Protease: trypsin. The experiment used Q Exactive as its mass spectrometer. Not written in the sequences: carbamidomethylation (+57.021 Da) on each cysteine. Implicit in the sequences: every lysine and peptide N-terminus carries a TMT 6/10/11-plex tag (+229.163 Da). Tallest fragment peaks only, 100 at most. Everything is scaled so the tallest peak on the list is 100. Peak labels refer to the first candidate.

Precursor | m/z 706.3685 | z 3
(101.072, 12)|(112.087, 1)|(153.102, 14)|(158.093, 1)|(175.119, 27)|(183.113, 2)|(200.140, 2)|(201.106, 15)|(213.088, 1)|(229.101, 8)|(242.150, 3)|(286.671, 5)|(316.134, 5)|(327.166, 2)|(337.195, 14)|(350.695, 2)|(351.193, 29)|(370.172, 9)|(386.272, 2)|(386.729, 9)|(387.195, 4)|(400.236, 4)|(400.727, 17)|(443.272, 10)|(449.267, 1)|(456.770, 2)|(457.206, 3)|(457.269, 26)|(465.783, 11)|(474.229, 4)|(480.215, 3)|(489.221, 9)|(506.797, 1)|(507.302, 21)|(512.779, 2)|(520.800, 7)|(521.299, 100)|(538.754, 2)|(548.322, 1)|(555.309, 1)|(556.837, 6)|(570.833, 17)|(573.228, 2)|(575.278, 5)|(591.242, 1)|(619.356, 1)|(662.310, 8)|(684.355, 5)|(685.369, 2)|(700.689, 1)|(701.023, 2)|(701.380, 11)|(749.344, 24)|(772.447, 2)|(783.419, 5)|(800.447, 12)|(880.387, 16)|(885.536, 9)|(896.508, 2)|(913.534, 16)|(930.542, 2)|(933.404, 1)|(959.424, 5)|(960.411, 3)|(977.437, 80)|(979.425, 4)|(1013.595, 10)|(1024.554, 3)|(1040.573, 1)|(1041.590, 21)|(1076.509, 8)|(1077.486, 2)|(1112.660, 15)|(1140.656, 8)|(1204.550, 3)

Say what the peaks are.
101.072 imm(Q)
112.087 imm(R-NH3)
158.093 y(1)-NH3
175.119 y(1)
201.106 PM-CO internal
213.088 PD internal
229.101 PM internal
242.150 LQ internal
286.671 b(3)++
316.134 PMS internal
351.193 b(4)++
370.172 y(3)-NH3
386.272 b(1)
387.195 y(3)
400.727 b(5)++
457.206 y(4)-NH3
457.269 b(6)++
474.229 y(4)
480.215 y(9)-H2O++
489.221 y(9)++
521.299 b(7)++
538.754 y(10)++
555.309 b(3)-NH3
570.833 b(8)++
575.278 y(5)
591.242 PMSSTS internal
619.356 b(9)++
662.310 y(6)
684.355 b(4)-NH3
700.689 p-NH3+++
701.023 p-NH3+++ 13C
701.380 b(4)
749.344 y(7)
772.447 a(5)
783.419 b(5)-NH3
800.447 b(5)
880.387 y(8)
885.536 a(6)
896.508 b(6)-NH3
913.534 b(6)
959.424 y(9)-H2O
960.411 y(9)-NH3
977.437 y(9)
1013.595 a(7)
1024.554 b(7)-NH3
1041.590 b(7)
1076.509 y(10)
1112.660 a(8)
1140.656 b(8)

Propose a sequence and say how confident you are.
RGEEVLQVPMSSTSPDR (0.99)

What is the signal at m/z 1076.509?
The peak at m/z 1076.509 is assigned to y(10), which represents the last 10 residues (VPMSSTSPDR), charge 1+.

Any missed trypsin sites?
1 skipped, after R1.